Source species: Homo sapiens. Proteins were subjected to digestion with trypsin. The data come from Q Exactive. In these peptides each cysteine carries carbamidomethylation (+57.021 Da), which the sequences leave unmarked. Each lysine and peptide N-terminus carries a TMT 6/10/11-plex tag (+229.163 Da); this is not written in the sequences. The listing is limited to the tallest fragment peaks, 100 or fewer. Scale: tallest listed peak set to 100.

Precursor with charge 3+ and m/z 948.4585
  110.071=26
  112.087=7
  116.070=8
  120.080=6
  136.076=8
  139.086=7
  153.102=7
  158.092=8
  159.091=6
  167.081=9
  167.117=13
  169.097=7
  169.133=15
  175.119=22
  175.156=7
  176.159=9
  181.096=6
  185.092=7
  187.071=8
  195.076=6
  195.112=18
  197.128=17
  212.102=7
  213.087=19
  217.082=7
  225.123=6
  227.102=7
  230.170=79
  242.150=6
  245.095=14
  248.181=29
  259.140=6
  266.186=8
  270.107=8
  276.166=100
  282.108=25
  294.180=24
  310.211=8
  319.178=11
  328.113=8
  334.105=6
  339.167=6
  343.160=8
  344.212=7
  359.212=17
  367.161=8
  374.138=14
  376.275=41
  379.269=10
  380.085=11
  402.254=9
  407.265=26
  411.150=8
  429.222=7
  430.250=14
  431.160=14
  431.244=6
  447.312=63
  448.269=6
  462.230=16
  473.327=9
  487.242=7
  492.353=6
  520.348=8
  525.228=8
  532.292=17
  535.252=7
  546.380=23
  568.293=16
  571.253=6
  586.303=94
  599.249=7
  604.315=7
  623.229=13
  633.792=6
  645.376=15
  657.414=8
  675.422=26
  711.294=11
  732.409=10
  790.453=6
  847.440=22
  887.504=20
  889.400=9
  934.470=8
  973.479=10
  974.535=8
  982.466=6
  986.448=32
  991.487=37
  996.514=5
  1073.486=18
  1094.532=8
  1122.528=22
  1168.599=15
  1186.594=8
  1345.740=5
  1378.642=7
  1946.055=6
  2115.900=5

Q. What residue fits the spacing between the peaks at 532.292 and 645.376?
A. The interval measures 113.084 and matches leucine or isoleucine (L/I), residue mass 113.084.

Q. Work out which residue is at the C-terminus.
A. K, that is, lysine.

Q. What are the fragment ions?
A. 376.275: y1 +K | 447.312: y2 +A | 546.380: y3 +V | 675.422: y4 +E | 790.453: y5 +D | 887.504: y6 +P | 633.792: y9^2 +PDS[Phospho] | 344.212: b1 +N | 431.244: b2 +S | 532.292: b3 +T | 645.376: b4 +L | 732.409: b5 +S | 847.440: b6 +D | 934.470: b7 +S | 991.487: b8 +G | 1122.528: b9 +M | 657.414: y4-H2O | 1168.599: y9-H3PO4 | 973.479: b8-H2O | 1094.532: a9 | 343.160: IDN internal | 380.085: PDS[Phospho] internal | 230.170: intact tag

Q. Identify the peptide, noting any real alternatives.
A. NSTLSDSGMIDNLPDS[Phospho]PDEVAK - 90%

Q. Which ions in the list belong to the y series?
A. y1, y2, y3, y4, y5, y6 and y9.

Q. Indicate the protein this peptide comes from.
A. SH3 domain-binding protein 4 (SH3BP4, Q9P0V3), residues 116 to 137.

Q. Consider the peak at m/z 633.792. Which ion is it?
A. m/z 633.792 represents y9^2, namely the last 9 residues (PDSPDEVAK), charge 2+.